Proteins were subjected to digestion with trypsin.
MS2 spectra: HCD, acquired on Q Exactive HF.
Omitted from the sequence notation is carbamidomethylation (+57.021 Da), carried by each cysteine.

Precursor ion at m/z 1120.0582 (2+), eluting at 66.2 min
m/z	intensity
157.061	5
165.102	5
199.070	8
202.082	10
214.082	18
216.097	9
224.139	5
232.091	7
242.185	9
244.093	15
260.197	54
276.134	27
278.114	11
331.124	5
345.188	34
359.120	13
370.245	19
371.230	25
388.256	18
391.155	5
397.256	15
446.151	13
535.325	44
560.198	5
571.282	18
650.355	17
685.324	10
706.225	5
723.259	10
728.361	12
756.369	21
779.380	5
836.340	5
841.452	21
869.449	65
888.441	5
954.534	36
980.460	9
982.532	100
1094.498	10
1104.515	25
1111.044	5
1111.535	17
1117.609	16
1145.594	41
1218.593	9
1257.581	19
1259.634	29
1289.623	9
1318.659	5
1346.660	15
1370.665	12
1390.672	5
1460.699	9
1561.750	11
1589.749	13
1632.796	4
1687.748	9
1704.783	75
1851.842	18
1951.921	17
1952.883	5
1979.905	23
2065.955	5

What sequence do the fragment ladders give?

Precursor at m/z 1120.0582 and 2+, hence neutral mass 2238.102 Da.

y ladder, starting at 19.018 for water plus a proton, read from the C-terminus:
y2 260.197: +241.179 = possibly K + L/I (order not shown)
y3 388.256: +128.059 = Q
y4 535.325: +147.069 = F
y5 650.355: +115.030 = D
y6 779.380: +129.025 = E
y8 980.460: +201.080 = possibly N + S (order not shown)
y9 1094.498: +114.038 = N
y10 1257.581: +163.083 = Y
y11 1370.665: +113.084 = L/I
Final y -> MH+: 868.44 = an unassigned stretch

Reading from the N-terminal end, the b series starts at a proton (1.007):
b? 345.188: +344.181 = an unassigned stretch
b? 571.282: +226.094 = possibly E + P (order not shown)
b? 685.324: +114.042 = N
b? 756.369: +71.045 = A
b? 869.449: +113.080 = L/I
b? 982.532: +113.083 = L/I
b? 1145.594: +163.062 = Y
b? 1259.634: +114.040 = N
b? 1346.660: +87.026 = S
b? 1460.699: +114.039 = N
b? 1589.749: +129.050 = E
b? 1704.783: +115.034 = D
b? 1851.842: +147.059 = F
b? 1979.905: +128.063 = Q
The gap from the last b ion to the whole peptide (MH+, less water) is 241.19, which corresponds to possibly K + L/I (order not shown)

These singly charged ions give only part of the sequence: <344.181><226.094>NALLYNSNEDFQ<241.179>. Leu and Ile weigh the same, so both are written L.

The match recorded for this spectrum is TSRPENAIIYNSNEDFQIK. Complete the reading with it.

- TSR: calculated 344.181, observed 344.181
- PE: calculated 226.095, observed 226.094
- IK: calculated 241.179, observed 241.179
The peptide's calculated mass is 2238.092 Da.

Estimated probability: 99%
Ion assignments: 202.08 [internal NS], 216.10 [internal EN-CO], 242.19 [y2-H2O], 244.09 [internal EN], 260.20 [y2], 276.13 [internal FQ], 278.11 [internal YN], 331.12 [internal SNE], 345.19 [b3], 359.12 [internal NED], 370.25 [y3-H2O], 371.23 [y3-NH3], 388.26 [y3], 446.15 [internal SNED], 535.33 [y4], 571.28 [b5], 650.36 [y5], 685.32 [b6], 756.37 [b7], 779.38 [y6], 841.45 [a8], 869.45 [b8], 954.53 [a9], 980.46 [y8], 982.53 [b9], 1094.50 [y9], 1111.04 [precursor-H2O^2], 1111.54 [precursor-NH3^2], 1145.59 [b10], 1257.58 [y10], 1259.63 [b11], 1346.66 [b12], 1370.67 [y11], 1460.70 [b13], 1561.75 [a14], 1589.75 [b14], 1687.75 [b15-NH3], 1704.78 [b15], 1851.84 [b16], 1951.92 [a17], 1979.91 [b17]